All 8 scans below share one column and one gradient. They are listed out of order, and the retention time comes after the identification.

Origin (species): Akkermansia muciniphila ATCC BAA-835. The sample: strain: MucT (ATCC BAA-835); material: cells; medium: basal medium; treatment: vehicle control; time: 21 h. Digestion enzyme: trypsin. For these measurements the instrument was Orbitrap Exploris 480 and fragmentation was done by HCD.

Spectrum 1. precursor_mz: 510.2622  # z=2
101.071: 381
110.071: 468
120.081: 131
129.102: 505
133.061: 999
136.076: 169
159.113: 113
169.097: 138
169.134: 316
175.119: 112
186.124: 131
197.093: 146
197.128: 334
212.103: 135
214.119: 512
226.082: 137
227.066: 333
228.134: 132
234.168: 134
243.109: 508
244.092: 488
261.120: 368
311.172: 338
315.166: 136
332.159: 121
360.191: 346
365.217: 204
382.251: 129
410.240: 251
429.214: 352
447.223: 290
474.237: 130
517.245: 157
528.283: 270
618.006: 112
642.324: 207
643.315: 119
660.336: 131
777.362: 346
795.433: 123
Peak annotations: 133.061 -> y(1); 261.120 -> y(2); 360.191 -> y(3); 447.223 -> y(4); 214.119 -> b(2); 311.172 -> b(3); 410.240 -> b(4); 660.336 -> b(6); 243.109 -> y(2)-H2O; 244.092 -> y(2)-NH3; 429.214 -> y(4)-H2O; 197.093 -> b(2)-NH3; 642.324 -> b(6)-H2O; 643.315 -> b(6)-NH3; 186.124 -> a(2); 169.134 -> internal PV-CO; 197.128 -> internal PV; 212.103 -> internal NP; 228.134 -> internal VQ; 315.166 -> internal SVQ; 474.237 -> internal NPVY; 101.071 -> imm. Q; 136.076 -> imm. Y
ID: VNPVYSVQN
ID confidence: very strong, 99%
Alternatives: -
Recorded at 20.2 min

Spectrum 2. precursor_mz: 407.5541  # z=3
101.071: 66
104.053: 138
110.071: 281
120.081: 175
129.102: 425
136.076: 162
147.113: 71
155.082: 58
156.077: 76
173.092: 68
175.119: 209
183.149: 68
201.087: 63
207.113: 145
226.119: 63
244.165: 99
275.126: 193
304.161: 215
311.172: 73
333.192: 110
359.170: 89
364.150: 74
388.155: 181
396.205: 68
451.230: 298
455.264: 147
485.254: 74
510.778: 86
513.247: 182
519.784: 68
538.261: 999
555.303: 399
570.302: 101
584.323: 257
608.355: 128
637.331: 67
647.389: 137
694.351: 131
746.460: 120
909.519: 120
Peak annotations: 175.119 -> y(1); 304.161 -> y(2); 451.230 -> y(3); 226.119 -> y(3)++; 538.261 -> y(4); 637.331 -> y(5); 694.351 -> y(6); 396.205 -> y(7)++; 584.323 -> b(6); 207.113 -> b(4)-NH3++; 333.192 -> b(7)-H2O++; 155.082 -> internal PG; 364.150 -> internal SFE; 104.053 -> imm. M; 120.081 -> imm. F
ID: VKMAPGVSFER
ID confidence: very strong, 98%
Alternatives: -
Recorded at 19.9 min

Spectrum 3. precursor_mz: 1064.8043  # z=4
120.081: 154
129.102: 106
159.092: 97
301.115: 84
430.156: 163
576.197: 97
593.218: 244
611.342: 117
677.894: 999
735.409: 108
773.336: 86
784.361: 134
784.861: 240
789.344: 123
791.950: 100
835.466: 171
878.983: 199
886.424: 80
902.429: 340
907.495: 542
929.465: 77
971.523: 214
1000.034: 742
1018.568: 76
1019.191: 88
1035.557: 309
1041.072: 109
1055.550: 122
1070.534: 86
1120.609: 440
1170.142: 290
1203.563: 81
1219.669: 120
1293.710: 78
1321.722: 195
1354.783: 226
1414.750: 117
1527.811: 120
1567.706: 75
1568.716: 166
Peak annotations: 1354.783 -> y(12); 677.894 -> y(12)++; 735.409 -> y(13)++; 791.950 -> y(14)++; 835.466 -> y(15)++; 878.983 -> y(16)++; 907.495 -> y(17)++; 971.523 -> y(18)++; 1000.034 -> y(19)++; 1035.557 -> y(20)++; 1120.609 -> y(22)++; 1170.142 -> y(23)++; 1219.669 -> y(24)++; 1321.722 -> y(26)++; 1414.750 -> y(27)++; 301.115 -> b(3); 430.156 -> b(4); 593.218 -> b(5); 789.344 -> b(7); 902.429 -> b(8); 1203.563 -> b(11); 1055.550 -> y(21)-NH3++; 576.197 -> b(5)-NH3; 611.342 -> internal PVLSVD; 120.081 -> imm. F; 159.092 -> imm. W
ID: NGEEYPVLSVDPQWGFVVIGAGQGSSIDPNTVLLVTREGR
ID confidence: strong, 90%
Alternatives: -
Recorded at 51.4 min

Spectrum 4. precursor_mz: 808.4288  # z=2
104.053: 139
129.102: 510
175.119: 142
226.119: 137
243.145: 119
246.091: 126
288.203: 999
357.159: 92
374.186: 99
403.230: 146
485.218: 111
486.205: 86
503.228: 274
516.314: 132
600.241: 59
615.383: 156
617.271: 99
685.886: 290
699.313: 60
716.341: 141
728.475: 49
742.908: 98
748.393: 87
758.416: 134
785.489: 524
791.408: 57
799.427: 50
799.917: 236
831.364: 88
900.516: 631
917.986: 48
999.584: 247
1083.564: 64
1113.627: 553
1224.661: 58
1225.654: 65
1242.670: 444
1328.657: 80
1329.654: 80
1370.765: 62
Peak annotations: 175.119 -> y(1); 288.203 -> y(2); 403.230 -> y(3); 516.314 -> y(4); 615.383 -> y(5); 785.489 -> y(7); 900.516 -> y(8); 999.584 -> y(9); 1113.627 -> y(10); 1242.670 -> y(11); 1370.765 -> y(12); 685.886 -> y(12)++; 742.908 -> y(13)++; 246.091 -> b(2); 374.186 -> b(3); 503.228 -> b(4); 617.271 -> b(5); 716.341 -> b(6); 831.364 -> b(7); 1328.657 -> b(12); 1224.661 -> y(11)-H2O; 357.159 -> b(3)-NH3; 485.218 -> b(4)-H2O; 486.205 -> b(4)-NH3; 600.241 -> b(5)-NH3; 699.313 -> b(6)-NH3; 799.427 -> precursor-H2O++; 799.917 -> precursor-NH3++; 243.145 -> internal NK; 104.053 -> imm. M; 1225.654 -> y(11)-H2O isotope; 1329.654 -> b(12) isotope
ID: MNKENVDGLVIDLR
ID confidence: very strong, 99%
Alternatives: -
Recorded at 29.8 min

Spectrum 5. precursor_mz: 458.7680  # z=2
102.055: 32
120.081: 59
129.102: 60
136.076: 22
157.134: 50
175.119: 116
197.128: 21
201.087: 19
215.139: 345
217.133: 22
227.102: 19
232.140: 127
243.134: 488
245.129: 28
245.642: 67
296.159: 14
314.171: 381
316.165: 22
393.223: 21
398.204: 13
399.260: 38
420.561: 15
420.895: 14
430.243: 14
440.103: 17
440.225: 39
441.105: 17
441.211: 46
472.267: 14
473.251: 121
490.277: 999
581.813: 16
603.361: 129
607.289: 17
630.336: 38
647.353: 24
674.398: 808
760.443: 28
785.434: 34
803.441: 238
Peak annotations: 175.119 -> y(1); 393.223 -> y(3); 490.277 -> y(4); 245.642 -> y(4)++; 603.361 -> y(5); 674.398 -> y(6); 803.441 -> y(7); 243.134 -> b(2); 314.171 -> b(3); 472.267 -> y(4)-H2O; 473.251 -> y(4)-NH3; 785.434 -> y(7)-H2O; 296.159 -> b(3)-H2O; 215.139 -> a(2); 201.087 -> internal EA; 217.133 -> internal PF-CO; 245.129 -> internal PF; 316.165 -> internal PFA; 102.055 -> imm. E; 120.081 -> imm. F
ID: LEAIPFAR
ID confidence: very strong, 99%
Alternatives: -
Recorded at 28.4 min

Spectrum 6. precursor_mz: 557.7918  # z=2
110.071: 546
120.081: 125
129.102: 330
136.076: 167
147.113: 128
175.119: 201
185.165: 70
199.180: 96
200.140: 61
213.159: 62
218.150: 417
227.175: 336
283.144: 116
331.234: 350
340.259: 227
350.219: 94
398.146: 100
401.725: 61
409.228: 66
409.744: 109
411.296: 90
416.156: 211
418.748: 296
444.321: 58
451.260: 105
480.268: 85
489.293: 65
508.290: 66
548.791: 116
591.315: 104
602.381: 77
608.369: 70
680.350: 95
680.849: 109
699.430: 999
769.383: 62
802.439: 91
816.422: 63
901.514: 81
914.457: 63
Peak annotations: 175.119 -> y(1); 489.293 -> y(3); 602.381 -> y(4); 699.430 -> y(5); 350.219 -> y(5)++; 418.748 -> y(6)++; 416.156 -> b(3); 398.146 -> b(3)-H2O; 548.791 -> precursor-H2O++; 110.071 -> imm. H; 136.076 -> imm. Y
ID: YDHPLWKR
ID confidence: very strong, 99%
Alternatives: -
Recorded at 14.4 min

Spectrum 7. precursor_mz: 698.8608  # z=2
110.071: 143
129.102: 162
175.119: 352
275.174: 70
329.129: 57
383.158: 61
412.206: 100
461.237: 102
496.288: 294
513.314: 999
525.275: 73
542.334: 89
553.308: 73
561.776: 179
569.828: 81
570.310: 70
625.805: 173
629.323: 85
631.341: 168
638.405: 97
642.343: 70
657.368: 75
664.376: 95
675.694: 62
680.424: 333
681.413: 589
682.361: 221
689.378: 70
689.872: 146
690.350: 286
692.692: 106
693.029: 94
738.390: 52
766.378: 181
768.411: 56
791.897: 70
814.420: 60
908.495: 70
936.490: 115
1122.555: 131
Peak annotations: 275.174 -> y(2); 461.237 -> y(4); 631.341 -> y(6); 768.411 -> y(7); 629.323 -> b(6); 766.378 -> b(7); 412.206 -> b(8)++; 936.490 -> b(9); 1122.555 -> b(11); 561.776 -> b(11)++; 625.805 -> b(12)++; 129.102 -> y(1)-H2O; 738.390 -> a(7); 908.495 -> a(9); 690.350 -> precursor-NH3++; 110.071 -> imm. H
ID: RGAMNVHGIGEQK
ID confidence: very strong, 99%
Alternatives: -
Recorded at 10.3 min

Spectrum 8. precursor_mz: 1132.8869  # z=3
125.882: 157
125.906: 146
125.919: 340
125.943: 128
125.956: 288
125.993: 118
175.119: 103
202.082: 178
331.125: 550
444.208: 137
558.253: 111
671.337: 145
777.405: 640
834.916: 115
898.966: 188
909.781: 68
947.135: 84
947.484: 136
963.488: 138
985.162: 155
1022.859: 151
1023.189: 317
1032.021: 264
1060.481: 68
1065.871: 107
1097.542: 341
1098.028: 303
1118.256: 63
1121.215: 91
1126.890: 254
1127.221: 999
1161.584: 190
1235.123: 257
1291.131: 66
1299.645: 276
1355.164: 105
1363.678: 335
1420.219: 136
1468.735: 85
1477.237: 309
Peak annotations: 175.119 -> y(1); 777.405 -> y(14)++; 834.916 -> y(15)++; 898.966 -> y(16)++; 963.488 -> y(17)++; 1032.021 -> y(18)++; 1097.542 -> y(19)++; 1161.584 -> y(20)++; 1235.123 -> y(21)++; 1299.645 -> y(22)++; 1363.678 -> y(23)++; 1420.219 -> y(24)++; 1477.237 -> y(25)++; 1022.859 -> y(26)+++; 1065.871 -> y(27)+++; 202.082 -> b(2); 331.125 -> b(3); 444.208 -> b(4); 558.253 -> b(5); 671.337 -> b(6); 1291.131 -> y(22)-NH3++; 1355.164 -> y(23)-NH3++; 1468.735 -> y(25)-NH3++; 1126.890 -> precursor-H2O+++; 1127.221 -> precursor-NH3+++; 1023.189 -> y(26)+++ isotope
ID: SNEINLQEFKMHEKDSGSSSYQIARLTQR
ID confidence: strong, 90%
Alternatives: -
Recorded at 26.7 min